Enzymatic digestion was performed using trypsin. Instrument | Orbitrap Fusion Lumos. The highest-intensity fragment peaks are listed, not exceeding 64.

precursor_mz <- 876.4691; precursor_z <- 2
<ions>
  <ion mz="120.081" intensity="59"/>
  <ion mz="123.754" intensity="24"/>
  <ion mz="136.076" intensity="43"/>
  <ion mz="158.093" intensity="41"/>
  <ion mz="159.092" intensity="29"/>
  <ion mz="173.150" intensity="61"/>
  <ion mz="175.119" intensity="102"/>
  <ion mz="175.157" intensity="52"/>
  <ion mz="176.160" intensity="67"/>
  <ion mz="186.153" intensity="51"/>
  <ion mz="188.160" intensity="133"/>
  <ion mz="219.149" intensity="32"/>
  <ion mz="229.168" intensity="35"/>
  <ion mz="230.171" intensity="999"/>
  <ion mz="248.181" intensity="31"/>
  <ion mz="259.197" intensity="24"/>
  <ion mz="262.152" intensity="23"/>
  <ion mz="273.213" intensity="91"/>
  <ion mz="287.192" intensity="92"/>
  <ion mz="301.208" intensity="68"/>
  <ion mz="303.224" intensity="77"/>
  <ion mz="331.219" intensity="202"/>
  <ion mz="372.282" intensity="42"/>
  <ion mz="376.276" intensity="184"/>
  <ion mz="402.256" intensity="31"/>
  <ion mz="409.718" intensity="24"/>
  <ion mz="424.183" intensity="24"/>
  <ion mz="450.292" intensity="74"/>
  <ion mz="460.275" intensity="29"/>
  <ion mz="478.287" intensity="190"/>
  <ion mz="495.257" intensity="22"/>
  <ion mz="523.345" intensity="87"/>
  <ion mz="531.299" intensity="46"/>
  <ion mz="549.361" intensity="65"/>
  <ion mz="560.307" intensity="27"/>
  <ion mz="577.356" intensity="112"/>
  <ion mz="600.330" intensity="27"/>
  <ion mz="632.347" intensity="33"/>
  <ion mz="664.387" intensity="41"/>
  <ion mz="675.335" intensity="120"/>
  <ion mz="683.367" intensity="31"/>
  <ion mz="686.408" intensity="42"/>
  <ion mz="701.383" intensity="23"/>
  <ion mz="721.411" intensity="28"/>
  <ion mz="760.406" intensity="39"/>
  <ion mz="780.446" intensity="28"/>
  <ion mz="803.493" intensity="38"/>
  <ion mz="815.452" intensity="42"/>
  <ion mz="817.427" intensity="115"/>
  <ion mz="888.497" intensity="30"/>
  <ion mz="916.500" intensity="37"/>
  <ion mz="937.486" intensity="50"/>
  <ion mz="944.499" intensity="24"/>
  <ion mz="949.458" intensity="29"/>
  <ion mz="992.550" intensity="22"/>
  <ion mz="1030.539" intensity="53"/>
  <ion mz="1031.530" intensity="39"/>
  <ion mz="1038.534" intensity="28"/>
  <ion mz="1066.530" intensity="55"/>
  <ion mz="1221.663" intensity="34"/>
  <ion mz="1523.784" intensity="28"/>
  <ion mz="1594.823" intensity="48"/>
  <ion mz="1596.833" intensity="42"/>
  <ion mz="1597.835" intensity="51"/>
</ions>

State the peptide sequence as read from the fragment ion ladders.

The 2+ precursor at m/z 876.4691 corresponds to a neutral mass of 1750.924 Da.

For the y series, read from the C-terminus and start from water plus a proton (19.018):
y1 376.276: +357.258 = K(+229.16)
y2 523.345: +147.069 = F
y3 686.408: +163.063 = Y
y4 815.452: +129.044 = E
y5 944.499: +129.047 = E
y6 1031.530: +87.031 = S
Gap between the last y ion and the whole peptide (MH+): 720.40 = a gap (residues unknown)

b series | from N-terminus | start H+ (1.007):
b1 331.219: +330.212 = T with the terminal +229.16
b2 478.287: +147.068 = F
b3 577.356: +99.069 = V
b4 664.387: +87.031 = S
b5 721.411: +57.024 = G
b7 937.486: +216.075 = tentatively D + T, or E + S, order unknown
b8 1066.530: +129.044 = E
From the final b ion to the whole peptide (MH+ minus water): 667.39 = a gap (residues unknown)

The peptide in the match is (tmt)-TFVSGSEEYFK(tmt), at 1750.918 Da by calculation.

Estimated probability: 0.99
Peak assignments: 376.276: y1 | 523.345: y2 | 686.408: y3 | 815.452: y4 | 944.499: y5 | 1031.530: y6 | 331.219: b1 | 478.287: b2 | 577.356: b3 | 664.387: b4 | 721.411: b5 | 937.486: b7 | 1066.530: b8 | 460.275: b2-H2O | 303.224: a1 | 450.292: a2 | 549.361: a3 | 1038.534: a8 | 120.081: imm. F | 136.076: imm. Y | 230.171: cleaved tag